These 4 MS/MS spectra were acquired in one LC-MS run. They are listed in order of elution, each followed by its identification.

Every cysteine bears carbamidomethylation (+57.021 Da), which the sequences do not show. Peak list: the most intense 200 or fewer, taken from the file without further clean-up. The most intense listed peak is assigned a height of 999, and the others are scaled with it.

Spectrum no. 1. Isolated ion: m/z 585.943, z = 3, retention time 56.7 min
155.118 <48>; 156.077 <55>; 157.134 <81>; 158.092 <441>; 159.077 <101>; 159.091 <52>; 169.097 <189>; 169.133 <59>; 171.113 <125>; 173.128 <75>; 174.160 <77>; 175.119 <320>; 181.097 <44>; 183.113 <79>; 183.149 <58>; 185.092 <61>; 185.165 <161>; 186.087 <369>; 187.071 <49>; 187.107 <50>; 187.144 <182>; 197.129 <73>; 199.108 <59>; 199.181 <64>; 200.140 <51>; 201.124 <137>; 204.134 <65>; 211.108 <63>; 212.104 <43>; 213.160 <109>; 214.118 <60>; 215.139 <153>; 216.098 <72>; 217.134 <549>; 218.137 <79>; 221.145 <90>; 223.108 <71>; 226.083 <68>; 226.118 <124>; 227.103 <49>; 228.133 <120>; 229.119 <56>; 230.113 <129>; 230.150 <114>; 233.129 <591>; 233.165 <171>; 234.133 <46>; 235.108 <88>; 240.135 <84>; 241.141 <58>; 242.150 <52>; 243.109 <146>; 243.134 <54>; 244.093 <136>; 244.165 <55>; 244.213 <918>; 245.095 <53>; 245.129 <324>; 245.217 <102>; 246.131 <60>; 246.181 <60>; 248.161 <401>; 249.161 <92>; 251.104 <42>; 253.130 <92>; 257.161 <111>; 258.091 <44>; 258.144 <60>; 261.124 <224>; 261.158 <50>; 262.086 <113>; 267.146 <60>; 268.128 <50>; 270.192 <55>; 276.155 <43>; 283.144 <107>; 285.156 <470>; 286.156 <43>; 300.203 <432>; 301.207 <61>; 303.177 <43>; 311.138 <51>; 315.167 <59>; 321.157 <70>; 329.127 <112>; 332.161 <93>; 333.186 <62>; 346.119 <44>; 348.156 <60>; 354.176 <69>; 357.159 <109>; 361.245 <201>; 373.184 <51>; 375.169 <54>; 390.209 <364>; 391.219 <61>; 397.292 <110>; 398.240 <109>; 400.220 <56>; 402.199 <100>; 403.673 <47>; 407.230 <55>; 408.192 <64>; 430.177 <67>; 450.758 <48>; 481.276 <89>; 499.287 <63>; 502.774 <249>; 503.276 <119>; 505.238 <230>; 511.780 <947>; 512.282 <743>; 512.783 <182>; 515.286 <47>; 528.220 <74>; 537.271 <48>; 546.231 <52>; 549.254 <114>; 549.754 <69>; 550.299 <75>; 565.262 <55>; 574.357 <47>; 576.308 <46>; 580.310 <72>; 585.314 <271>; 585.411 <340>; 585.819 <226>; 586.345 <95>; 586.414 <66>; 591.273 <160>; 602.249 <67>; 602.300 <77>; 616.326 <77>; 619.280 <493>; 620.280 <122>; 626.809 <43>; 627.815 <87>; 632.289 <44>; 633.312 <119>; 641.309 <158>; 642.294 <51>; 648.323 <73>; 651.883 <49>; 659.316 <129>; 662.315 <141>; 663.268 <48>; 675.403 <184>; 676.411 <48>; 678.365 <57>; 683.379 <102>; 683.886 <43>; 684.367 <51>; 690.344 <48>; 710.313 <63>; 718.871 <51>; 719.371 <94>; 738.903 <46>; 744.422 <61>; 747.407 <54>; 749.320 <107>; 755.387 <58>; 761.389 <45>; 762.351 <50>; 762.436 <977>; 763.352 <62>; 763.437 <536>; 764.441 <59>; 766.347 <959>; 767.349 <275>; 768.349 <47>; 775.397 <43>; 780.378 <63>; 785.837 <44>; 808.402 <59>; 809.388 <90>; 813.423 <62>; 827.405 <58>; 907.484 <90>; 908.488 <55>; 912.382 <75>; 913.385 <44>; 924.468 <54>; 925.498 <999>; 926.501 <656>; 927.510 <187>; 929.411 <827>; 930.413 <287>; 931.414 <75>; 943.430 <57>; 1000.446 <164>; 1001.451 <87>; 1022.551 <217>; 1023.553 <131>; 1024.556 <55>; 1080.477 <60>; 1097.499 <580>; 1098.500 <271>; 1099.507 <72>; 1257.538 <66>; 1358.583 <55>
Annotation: 175.12 y1 +R; 303.18 y2 +Q; 390.21 y3 +S; 505.24 y4 +D; 619.28 y5 +N; 766.35 y6 +F; 929.41 y7 +Y; 1000.45 y8 +A; 1097.50 y9 +P; 549.25 y9++; 1257.54 y10 +C; 1358.58 y11 +T; 186.09 b2 +NA; 285.16 b3 +V; 398.24 b4 +I; 499.29 b5 +T; 659.32 b6 +C; 827.41 b8 +PA; 373.18 y3-NH3; 602.25 y5-NH3; 749.32 y6-NH3; 912.38 y7-NH3; 1080.48 y9-NH3; 267.15 b3-H2O; 268.13 b3-NH3; 481.28 b5-H2O; 641.31 b6-H2O; 642.29 b6-NH3; 158.09 a2; 257.16 a3; 329.13 internal CPA; 332.16 internal PAY; 357.16 internal ITC-H2O; 375.17 internal ITC; 430.18 internal TCPA; 286.16 b3 isotope; 549.75 y9++ isotope; 620.28 y5 isotope; 767.35 y6 isotope; 768.35 y6 2nd isotope; 913.39 y7-NH3 isotope; 930.41 y7 isotope; 931.41 y7 2nd isotope; 1001.45 y8 isotope; 1098.50 y9 isotope; 1099.51 y9 2nd isotope
Best hit: NAVITCPAYFNDSQR - firm, 99%
Another precursor seems to contribute: FPYSTNVLTK (2+, m/z 585.31): 245.13 b2; 248.16 y2; 361.25 y3; 408.19 b3; 574.36 y5; 675.40 y6; 710.31 b6; 762.44 y7; 809.39 b7; 925.50 y8; 1022.55 y9

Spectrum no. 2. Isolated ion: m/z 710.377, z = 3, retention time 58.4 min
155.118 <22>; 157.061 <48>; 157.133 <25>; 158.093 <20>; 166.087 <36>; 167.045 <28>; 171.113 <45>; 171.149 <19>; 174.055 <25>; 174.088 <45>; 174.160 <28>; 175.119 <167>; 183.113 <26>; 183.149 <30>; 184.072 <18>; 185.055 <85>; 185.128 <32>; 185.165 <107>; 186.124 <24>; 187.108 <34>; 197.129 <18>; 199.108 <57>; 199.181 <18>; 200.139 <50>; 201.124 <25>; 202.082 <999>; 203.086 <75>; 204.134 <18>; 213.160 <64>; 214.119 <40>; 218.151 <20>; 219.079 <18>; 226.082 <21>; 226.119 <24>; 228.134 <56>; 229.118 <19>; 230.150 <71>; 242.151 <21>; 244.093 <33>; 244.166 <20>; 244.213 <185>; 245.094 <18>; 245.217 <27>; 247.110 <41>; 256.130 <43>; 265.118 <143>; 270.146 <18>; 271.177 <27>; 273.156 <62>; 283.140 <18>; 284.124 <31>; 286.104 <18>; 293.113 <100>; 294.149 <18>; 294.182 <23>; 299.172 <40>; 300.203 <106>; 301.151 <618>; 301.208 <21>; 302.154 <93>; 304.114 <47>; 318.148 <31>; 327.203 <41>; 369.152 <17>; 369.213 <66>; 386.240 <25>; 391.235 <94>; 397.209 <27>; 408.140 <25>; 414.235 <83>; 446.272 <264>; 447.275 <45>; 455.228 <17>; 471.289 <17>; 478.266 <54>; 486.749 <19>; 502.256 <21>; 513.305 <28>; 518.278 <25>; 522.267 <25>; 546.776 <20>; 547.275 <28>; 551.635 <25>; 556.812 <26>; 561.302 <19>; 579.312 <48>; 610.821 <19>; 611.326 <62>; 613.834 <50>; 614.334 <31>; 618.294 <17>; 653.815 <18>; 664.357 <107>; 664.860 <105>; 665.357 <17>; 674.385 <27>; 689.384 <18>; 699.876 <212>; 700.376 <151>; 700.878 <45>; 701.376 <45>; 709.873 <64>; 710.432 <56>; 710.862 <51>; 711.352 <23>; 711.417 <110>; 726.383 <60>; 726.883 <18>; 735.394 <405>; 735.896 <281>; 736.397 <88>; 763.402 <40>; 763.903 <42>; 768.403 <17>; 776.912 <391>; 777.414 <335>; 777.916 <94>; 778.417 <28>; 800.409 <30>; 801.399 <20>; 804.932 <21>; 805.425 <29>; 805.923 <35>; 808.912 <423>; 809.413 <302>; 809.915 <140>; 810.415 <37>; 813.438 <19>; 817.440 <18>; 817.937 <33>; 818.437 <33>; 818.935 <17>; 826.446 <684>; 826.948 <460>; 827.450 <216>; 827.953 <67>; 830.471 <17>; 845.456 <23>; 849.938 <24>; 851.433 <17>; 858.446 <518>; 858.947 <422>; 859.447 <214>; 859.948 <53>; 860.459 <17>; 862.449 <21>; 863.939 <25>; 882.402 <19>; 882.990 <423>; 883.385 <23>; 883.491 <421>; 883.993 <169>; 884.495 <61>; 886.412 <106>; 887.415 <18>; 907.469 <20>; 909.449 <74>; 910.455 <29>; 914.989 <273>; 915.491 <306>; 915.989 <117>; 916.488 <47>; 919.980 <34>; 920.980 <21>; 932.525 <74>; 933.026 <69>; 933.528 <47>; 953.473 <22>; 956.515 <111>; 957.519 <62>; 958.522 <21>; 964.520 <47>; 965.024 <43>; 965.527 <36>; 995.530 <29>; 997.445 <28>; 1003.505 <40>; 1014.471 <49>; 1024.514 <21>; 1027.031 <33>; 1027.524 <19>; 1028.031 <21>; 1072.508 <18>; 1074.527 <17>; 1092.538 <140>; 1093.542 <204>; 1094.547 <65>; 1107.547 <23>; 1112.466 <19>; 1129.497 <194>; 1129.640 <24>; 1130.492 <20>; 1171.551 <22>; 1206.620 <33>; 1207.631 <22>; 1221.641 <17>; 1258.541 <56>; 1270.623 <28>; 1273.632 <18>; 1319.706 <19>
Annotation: 175.12 y1 +R; 446.27 y4 +SAL; 561.30 y5 +D; 674.39 y6 +I; 956.52 y9 +PNA; 556.81 y10++ +R; 613.83 y11++ +N; 664.36 y12++ +T; 699.88 y13++ +A; 735.39 y14++ +A; 808.91 y15++ +M(ox); 858.45 y16++ +V; 914.99 y17++ +I; 964.52 y18++ +V; 202.08 b2 +SN; 301.15 b3 +V; 414.24 b4 +I; 513.31 b5 +V; 158.09 y1-NH3; 271.18 y2-NH3; 726.38 y14-H2O++; 776.91 y15-CH4SO++; 826.45 y16-CH4SO++; 849.94 y16-NH3++; 882.99 y17-CH4SO++; 932.53 y18-CH4SO++; 184.07 b2-H2O; 185.06 b2-NH3; 283.14 b3-H2O; 284.12 b3-NH3; 397.21 b4-NH3; 174.09 a2; 273.16 a3; 386.24 a4; 157.13 internal AI-CO; 185.13 internal AI; 185.17 internal VI-CO; 186.12 internal NV-CO; 201.12 internal ID-CO; 213.16 internal VI; 214.12 internal NV; 219.08 internal M(ox)A; 229.12 internal ID; 247.11 internal VM(ox); 299.17 internal NAI; 318.15 internal VM(ox)A; 327.20 internal NVI; 203.09 b2 isotope; 302.15 b3 isotope; 447.28 y4 isotope; 614.33 y11++ isotope; 664.86 y12++ isotope; 665.36 y12++ 2nd isotope; 700.38 y13++ isotope; 700.88 y13++ 2nd isotope; 701.38 y13++ 3rd isotope; 726.88 y14-H2O++ isotope; 735.90 y14++ isotope; 736.40 y14++ 2nd isotope; 777.41 y15-CH4SO++ isotope; 777.92 y15-CH4SO++ 2nd isotope; 778.42 y15-CH4SO++ 3rd isotope; 809.41 y15++ isotope; 809.92 y15++ 2nd isotope; 810.42 y15++ 3rd isotope; 826.95 y16-CH4SO++ isotope; 827.45 y16-CH4SO++ 2nd isotope; 827.95 y16-CH4SO++ 3rd isotope; 858.95 y16++ isotope; 859.45 y16++ 2nd isotope; 859.95 y16++ 3rd isotope; 883.49 y17-CH4SO++ isotope; 883.99 y17-CH4SO++ 2nd isotope; 884.50 y17-CH4SO++ 3rd isotope; 915.49 y17++ isotope; 915.99 y17++ 2nd isotope; 916.49 y17++ 3rd isotope; 933.03 y18-CH4SO++ isotope; 933.53 y18-CH4SO++ 2nd isotope; 957.52 y9 isotope; 958.52 y9 2nd isotope; 965.02 y18++ isotope; 965.53 y18++ 2nd isotope
Best hit: SNVIVM(ox)AATNRPNAIDSALR - firm, 99%

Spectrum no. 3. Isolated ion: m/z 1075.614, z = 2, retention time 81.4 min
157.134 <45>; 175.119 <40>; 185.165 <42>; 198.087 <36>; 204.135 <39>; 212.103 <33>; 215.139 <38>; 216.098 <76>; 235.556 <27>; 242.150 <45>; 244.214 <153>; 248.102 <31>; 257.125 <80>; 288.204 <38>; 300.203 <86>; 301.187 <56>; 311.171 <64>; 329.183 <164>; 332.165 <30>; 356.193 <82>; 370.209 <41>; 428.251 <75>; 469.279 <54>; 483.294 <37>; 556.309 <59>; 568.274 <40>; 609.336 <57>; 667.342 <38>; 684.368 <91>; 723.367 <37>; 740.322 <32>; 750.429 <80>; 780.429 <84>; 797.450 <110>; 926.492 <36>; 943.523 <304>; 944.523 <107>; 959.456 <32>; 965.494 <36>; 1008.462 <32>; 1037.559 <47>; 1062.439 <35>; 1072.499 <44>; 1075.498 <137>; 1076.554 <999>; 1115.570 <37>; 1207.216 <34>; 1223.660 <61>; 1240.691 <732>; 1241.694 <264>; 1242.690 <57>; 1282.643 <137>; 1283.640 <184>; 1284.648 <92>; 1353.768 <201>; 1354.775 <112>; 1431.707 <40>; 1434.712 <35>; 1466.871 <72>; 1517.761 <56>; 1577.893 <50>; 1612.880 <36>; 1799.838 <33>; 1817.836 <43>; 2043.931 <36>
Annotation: 204.14 y2 +GK; 943.52 y9; 1240.69 y12 +PSL; 1353.77 y13 +I; 1466.87 y14 +I; 216.10 b2 +NT; 329.18 b3 +L; 428.25 b4 +V; 556.31 b5 +Q; 684.37 b6 +Q; 797.45 b7 +I; 926.49 y9-NH3; 1223.66 y12-NH3; 1577.89 y15-NH3; 198.09 b2-H2O; 311.17 b3-H2O; 667.34 b6-NH3; 780.43 b7-NH3; 301.19 a3; 212.10 internal PN; 215.14 internal TL; 242.15 internal QI; 257.13 internal QQ; 356.19 internal VQQ; 370.21 internal QQI; 469.28 internal LVQQ; 483.29 internal QQII; 944.52 y9 isotope; 1241.69 y12 isotope; 1242.69 y12 2nd isotope; 1354.78 y13 isotope
Best hit: NTLVQQIIPSLPNNSLTLGK - good, 90%

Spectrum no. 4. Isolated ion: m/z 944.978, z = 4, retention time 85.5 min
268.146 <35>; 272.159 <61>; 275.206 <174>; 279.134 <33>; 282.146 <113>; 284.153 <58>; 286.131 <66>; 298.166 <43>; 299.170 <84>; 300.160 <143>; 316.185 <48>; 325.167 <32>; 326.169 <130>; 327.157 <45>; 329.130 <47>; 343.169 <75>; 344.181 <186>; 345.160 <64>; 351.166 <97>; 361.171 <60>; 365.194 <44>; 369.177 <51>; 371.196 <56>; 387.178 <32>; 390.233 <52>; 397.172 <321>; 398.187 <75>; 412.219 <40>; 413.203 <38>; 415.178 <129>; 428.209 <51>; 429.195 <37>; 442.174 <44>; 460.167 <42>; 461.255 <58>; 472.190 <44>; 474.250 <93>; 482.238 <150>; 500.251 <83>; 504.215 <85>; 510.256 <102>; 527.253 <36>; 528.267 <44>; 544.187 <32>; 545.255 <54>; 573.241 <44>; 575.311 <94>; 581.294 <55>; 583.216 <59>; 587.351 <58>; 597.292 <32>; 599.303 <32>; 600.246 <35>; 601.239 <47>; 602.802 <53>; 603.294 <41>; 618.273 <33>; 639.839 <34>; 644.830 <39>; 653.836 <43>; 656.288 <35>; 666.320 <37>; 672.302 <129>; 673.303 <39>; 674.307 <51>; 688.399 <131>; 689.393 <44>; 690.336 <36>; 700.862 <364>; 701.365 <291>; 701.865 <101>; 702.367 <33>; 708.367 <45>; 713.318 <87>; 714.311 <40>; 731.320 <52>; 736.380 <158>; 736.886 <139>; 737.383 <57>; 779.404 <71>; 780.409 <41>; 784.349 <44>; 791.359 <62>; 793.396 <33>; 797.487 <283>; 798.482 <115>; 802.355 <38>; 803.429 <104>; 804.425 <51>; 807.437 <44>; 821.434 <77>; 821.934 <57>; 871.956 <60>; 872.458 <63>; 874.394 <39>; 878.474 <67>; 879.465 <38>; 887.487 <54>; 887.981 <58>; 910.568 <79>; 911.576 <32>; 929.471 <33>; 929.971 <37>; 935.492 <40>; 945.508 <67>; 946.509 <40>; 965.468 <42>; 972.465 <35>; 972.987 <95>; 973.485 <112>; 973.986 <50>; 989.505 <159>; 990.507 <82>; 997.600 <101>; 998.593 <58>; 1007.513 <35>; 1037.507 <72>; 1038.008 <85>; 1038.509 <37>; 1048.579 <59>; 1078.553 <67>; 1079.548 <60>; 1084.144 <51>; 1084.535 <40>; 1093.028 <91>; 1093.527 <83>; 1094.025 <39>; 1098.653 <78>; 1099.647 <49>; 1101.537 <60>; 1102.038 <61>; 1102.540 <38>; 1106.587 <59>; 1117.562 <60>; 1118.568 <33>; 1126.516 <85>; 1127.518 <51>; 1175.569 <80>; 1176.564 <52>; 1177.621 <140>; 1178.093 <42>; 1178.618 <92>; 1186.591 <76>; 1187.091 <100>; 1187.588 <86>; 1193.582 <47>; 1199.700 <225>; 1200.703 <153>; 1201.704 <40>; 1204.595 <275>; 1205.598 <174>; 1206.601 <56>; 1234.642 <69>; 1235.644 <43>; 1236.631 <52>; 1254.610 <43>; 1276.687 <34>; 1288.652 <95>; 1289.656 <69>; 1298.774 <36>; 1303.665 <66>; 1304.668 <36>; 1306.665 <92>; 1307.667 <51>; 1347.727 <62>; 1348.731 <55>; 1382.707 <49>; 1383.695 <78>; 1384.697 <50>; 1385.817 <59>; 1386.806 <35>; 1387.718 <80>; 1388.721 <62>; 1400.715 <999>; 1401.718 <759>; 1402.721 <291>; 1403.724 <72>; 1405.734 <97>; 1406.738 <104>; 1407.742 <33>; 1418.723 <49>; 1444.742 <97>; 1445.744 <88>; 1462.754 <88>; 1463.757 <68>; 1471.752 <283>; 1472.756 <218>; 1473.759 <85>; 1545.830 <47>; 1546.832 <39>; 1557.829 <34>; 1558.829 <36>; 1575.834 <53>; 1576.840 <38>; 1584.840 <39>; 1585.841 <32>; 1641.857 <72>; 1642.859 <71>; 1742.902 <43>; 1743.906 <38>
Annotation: 275.21 y2 +KK; 390.23 y3 +D; 575.31 y5 +NA; 688.40 y6 +L; 803.43 y7 +D; 989.51 y8 +W; 1117.56 y9 +Q; 1204.60 y10 +S; 602.80 y10++; 1303.67 y11 +V; 1400.72 y12 +P; 700.86 y12++; 1471.75 y13 +A; 736.38 y13++; 1584.84 y14 +L; 1641.86 y15 +G; 821.43 y15++; 1742.90 y16 +T; 871.96 y16++; 929.47 y17++ +D; 972.99 y18++ +S; 1037.51 y19++ +E; 1101.54 y20++ +Q; 1186.59 y22++ +GI; 415.18 b4; 528.27 b5 +L; 599.30 b6 +A; 1193.58 b11; 597.29 b11++; 1306.67 b12 +L; 653.84 b12++; 1405.73 b13 +V; 1462.75 b14 +G; 1575.83 b15 +I; 1382.71 y12-H2O; 1383.70 y12-NH3; 1093.03 y20-NH3++; 282.15 b3-H2O; 397.17 b4-H2O; 510.26 b5-H2O; 581.29 b6-H2O; 1175.57 b11-H2O; 1288.65 b12-H2O; 644.83 b12-H2O++; 1387.72 b13-H2O; 1444.74 b14-H2O; 1557.83 b15-H2O; 272.16 a3; 299.17 internal GIQ; 326.17 internal TEI-H2O; 344.18 internal TEI; 365.19 internal IHN; 412.22 internal PVSQ; 460.17 internal QESD; 701.37 y12++ isotope; 701.87 y12++ 2nd isotope; 702.37 y12++ 3rd isotope; 736.89 y13++ isotope; 737.38 y13++ 2nd isotope; 804.43 y7 isotope; 821.93 y15++ isotope; 872.46 y16++ isotope; 929.97 y17++ isotope; 973.49 y18++ isotope; 973.99 y18++ 2nd isotope; 990.51 y8 isotope; 1038.01 y19++ isotope; 1038.51 y19++ 2nd isotope; 1093.53 y20-NH3++ isotope; 1094.03 y20-NH3++ 2nd isotope; 1102.04 y20++ isotope; 1102.54 y20++ 2nd isotope; 1118.57 y9 isotope; 1176.56 b11-H2O isotope; 1187.09 y22++ isotope; 1187.59 y22++ 2nd isotope; 1205.60 y10 isotope; 1206.60 y10 2nd isotope; 1289.66 b12-H2O isotope; 1304.67 y11 isotope; 1307.67 b12 isotope; 1384.70 y12-NH3 isotope; 1388.72 b13-H2O isotope; 1401.72 y12 isotope; 1402.72 y12 2nd isotope; 1403.72 y12 3rd isotope; 1406.74 b13 isotope; 1407.74 b13 2nd isotope; 1445.74 b14-H2O isotope; 1463.76 b14 isotope; 1472.76 y13 isotope; 1473.76 y13 2nd isotope; 1558.83 b15-H2O isotope; 1576.84 b15 isotope; 1585.84 y14 isotope; 1642.86 y15 isotope; 1743.91 y16 isotope
Best hit: EVADLATEIHNLVGIQESDTGLAPVSQWDLNADKK - firm, 99%

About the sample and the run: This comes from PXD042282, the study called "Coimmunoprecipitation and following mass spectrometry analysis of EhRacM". Derived from Entamoeba histolytica HM-1:IMSS. Conditions of this sample: strain: HM-1:IMSS; material: trophozoites; genotype: HA-EhRacM overexpression; treatment: DSP crosslinking; medium: BIS medium; extract: anti-HA co-immunoprecipitation eluate. Proteolysis was carried out with trypsin. The instrument in this experiment was Orbitrap Fusion Lumos.